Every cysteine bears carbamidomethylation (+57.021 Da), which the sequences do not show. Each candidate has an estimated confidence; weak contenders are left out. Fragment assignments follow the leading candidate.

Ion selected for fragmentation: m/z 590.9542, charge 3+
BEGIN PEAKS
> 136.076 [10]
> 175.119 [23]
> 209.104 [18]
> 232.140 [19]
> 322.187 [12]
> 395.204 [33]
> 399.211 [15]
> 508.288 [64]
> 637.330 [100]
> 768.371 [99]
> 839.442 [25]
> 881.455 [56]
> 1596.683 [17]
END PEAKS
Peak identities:
immonium Y 136.08
y1 175.12
y2 232.14
y3 395.20
y4 508.29
y5 637.33
y6 768.37
y7 881.46
Best match: VNNGETFQLMELYGR
Confidence: 0.99
Mods: none
Precursor error: +0.1 ppm
Intensity explained: 82%
Cleavages seen: 7 of 14
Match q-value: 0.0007
From protein: Alpha-2u globulin (Obp3, Q63213)
Position in protein: 127-141
Taxon: Rattus norvegicus
Cleavage: one end was not made by the enzyme
Order taken from the database: V1-Q8

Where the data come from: The sample originates from Rattus norvegicus. Sample conditions: method: nanoLC-MS/MS, data-dependent acquisition, label-free. The enzyme used for digestion was trypsin.